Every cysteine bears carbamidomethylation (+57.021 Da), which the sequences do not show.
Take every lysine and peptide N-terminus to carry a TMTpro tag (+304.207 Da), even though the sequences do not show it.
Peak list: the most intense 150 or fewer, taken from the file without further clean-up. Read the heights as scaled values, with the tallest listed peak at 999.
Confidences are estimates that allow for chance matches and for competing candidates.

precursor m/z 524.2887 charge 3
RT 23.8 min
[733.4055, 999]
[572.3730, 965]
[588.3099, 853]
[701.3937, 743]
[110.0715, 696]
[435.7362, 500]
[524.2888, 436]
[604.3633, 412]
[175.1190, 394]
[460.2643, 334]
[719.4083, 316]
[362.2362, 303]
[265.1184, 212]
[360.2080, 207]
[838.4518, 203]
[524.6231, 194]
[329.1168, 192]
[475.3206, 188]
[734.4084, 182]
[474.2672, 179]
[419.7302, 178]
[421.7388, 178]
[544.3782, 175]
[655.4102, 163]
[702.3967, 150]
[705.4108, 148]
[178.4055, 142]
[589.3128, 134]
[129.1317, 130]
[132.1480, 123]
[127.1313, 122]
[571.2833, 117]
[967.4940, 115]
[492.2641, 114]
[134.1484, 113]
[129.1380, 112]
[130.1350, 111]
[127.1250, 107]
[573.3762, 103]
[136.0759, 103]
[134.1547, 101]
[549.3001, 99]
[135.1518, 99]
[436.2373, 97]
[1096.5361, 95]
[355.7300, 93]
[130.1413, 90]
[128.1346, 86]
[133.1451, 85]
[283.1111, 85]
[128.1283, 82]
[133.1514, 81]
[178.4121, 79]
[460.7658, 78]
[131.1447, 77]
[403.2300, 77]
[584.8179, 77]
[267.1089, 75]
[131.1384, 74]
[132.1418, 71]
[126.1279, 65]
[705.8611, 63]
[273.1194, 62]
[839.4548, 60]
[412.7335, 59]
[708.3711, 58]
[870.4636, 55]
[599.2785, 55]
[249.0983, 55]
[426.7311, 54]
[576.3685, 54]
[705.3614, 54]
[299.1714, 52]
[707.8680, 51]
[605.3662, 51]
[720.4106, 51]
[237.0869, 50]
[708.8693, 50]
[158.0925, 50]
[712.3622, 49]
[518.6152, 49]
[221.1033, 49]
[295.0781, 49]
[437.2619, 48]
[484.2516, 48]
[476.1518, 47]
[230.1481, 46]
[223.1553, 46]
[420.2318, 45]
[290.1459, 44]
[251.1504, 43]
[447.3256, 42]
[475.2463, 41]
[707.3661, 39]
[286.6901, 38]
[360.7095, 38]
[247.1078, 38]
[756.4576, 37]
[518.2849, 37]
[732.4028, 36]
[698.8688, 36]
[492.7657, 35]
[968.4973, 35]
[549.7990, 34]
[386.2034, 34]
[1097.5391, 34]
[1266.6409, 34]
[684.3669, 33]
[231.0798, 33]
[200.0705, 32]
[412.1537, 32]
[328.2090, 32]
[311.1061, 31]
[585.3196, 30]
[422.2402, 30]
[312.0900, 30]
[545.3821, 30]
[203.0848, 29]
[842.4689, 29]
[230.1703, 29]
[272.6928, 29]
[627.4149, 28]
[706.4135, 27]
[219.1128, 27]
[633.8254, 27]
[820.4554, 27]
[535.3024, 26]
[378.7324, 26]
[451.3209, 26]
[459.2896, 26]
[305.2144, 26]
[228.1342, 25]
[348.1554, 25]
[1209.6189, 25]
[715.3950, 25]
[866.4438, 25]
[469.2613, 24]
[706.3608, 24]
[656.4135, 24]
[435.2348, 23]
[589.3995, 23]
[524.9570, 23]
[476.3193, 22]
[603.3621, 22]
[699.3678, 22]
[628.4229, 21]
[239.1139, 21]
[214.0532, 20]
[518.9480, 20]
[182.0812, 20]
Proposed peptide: GLEEHLNALDR 0.99
Mods: only the fixed ones
Theoretical neutral mass: 1569.8436 Da
Precursor error: +0.5 ppm
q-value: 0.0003
Protein's organism: Homo sapiens
Observed mass: 1569.844 Da
Order not fixed by the main ion series: none
Assignments: 175.1190 y1, 290.1459 y2, 403.2300 y3, 474.2672 y4, 588.3099 y5, 701.3937 y6, 838.4518 y7, 419.7302 y7^2, 967.4940 y8, 484.2516 y8^2, 1096.5361 y9, 1209.6189 y10, 362.2362 b1, 475.3206 b2, 604.3633 b3, 733.4055 b4, 870.4636 b5, 435.7362 b5^2, 549.3001 b7^2, 584.8179 b8^2, 698.8688 b10^2, 158.0925 y1-NH3, 273.1194 y2-NH3, 386.2034 y3-NH3, 571.2833 y5-NH3, 684.3669 y6-NH3, 475.2463 y8-H2O^2, 715.3950 b4-H2O, 426.7311 b5-H2O^2, 447.3256 a2, 576.3685 a3, 705.4108 a4, 842.4689 a5, 518.2849 p-H2O^3, 518.6152 p-NH3^3, 524.2888 p^3, 223.1553 HL-CO internal, 228.1342 LN internal, 239.1139 EH-CO internal, 249.0983 EH-H2O internal, 251.1504 HL internal, 267.1089 EH internal, 299.1714 LNA internal, 110.0715 imm(H), 305.2144 whole tag, 126.1279 tag reporter, 127.1250 tag reporter, 127.1313 tag reporter, 128.1283 tag reporter, 128.1346 tag reporter, 129.1317 tag reporter, 129.1380 tag reporter, 130.1350 tag reporter, 130.1413 tag reporter, 131.1384 tag reporter, 131.1447 tag reporter, 132.1418 tag reporter, 132.1480 tag reporter, 133.1451 tag reporter, 133.1514 tag reporter, 134.1484 tag reporter, 134.1547 tag reporter, 135.1518 tag reporter, 420.2318 y7^2 iso1, 436.2373 b5^2 iso1, 476.3193 b2 iso1, 518.9480 p-NH3^3 iso1, 524.6231 p^3 iso1, 524.9570 p^3 iso2, 549.7990 b7^2 iso1, 585.3196 b8^2 iso1, 589.3128 y5 iso1, 605.3662 b3 iso1, 699.3678 b10^2 iso1, 702.3967 y6 iso1, 706.4135 a4 iso1, 734.4084 b4 iso1, 839.4548 y7 iso1, 968.4973 y8 iso1, 1097.5391 y9 iso1

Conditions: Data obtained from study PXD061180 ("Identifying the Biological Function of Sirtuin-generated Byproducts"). Sample from Homo sapiens. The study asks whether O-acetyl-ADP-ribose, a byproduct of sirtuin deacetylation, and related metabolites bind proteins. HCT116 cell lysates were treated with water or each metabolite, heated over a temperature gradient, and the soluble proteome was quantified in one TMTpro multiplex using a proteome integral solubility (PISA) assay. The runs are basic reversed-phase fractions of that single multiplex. Conditions of this sample: strain: HCT116; material: cell lysate; extract: soluble fraction after 48-58 °C heat gradient; multiplexed treatments: water control, O-acetyl-ADP-ribose, ADP-ribose, nicotinamide, NAD, AMP (1 mM each). Peptides were generated by digestion with trypsin. Recorded with HCD fragmentation (instrument: Orbitrap Fusion Lumos).